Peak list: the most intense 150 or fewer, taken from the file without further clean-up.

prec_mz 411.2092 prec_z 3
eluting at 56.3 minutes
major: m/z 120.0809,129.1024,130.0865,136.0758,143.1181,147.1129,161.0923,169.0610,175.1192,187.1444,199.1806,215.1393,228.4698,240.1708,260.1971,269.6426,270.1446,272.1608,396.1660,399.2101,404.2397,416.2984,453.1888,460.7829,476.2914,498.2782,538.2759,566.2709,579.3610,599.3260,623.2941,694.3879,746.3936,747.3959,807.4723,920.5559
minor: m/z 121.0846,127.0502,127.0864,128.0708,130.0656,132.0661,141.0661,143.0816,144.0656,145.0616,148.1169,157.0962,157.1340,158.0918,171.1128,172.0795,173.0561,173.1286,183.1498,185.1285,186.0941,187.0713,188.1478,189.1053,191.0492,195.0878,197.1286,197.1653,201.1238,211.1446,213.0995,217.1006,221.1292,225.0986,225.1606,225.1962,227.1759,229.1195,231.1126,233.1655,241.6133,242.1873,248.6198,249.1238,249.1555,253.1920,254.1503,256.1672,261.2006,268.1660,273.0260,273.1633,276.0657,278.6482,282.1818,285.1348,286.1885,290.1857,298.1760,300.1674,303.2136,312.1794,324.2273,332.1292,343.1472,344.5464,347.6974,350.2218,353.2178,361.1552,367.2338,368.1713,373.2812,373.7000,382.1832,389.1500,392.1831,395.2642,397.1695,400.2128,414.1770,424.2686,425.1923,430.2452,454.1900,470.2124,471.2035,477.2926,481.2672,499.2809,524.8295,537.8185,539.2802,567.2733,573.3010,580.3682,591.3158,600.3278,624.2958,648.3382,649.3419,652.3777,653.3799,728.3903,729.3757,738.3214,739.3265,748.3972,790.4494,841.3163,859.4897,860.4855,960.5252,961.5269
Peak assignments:
147.1129 → y1
260.1971 → y2
373.2812 → y3
187.1444 → y3++
476.2914 → y4
591.3158 → y5
648.3382 → y6
414.1770 → b3
471.2035 → b4
129.1024 → y1-H2O
130.0865 → y1-NH3
242.1873 → y2-H2O
573.3010 → y5-H2O
396.1660 → b3-H2O
453.1888 → b4-H2O
566.2709 → b5-H2O
623.2941 → b6-H2O
738.3214 → b7-H2O
249.1238 → a2
276.0657 → internal-GDC
332.1292 → internal-DCI
389.1500 → internal-LGDC
120.0809 → imm F
121.0846 → imm F 13C
148.1169 → y1 13C
261.2006 → y2 13C
397.1695 → b3-H2O 13C
454.1900 → b4-H2O 13C
477.2926 → y4 13C
567.2733 → b5-H2O 13C
624.2958 → b6-H2O 13C
649.3419 → y6 13C
739.3265 → b7-H2O 13C
Peptide: EFHGLGDCIIK
Probability: 99%
Runners-up: -
Calculated monoisotopic mass: 1230.6067 Da | Error: -0.7 ppm | Explained intensity: 27% | Backbone bonds with an ion: 8 of 10 | From protein: ADP/ATP translocase 1 (SLC25A4, P12235) | Location: 153-163 | Precursor neutral mass: 1230.606 Da | Order not fixed by the main ion series: E1-H3
Likely also present: VGITLFTVSHR [z=3] - b2 157.0962, y1 175.1192, y2 312.1794, y3 399.2101, y4 498.2782, y5 599.3260, y6 746.3936, y8 960.5252

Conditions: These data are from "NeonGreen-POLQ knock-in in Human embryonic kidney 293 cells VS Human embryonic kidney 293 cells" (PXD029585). The sample was taken from Homo sapiens. The sample: strain: HEK-293T; material: nuclear extract; extract: mNeonGreen-Trap immunoprecipitation. Digestion of the proteins employed trypsin. The mass spectrometer used was Orbitrap Exploris 480, with HCD as the fragmentation method.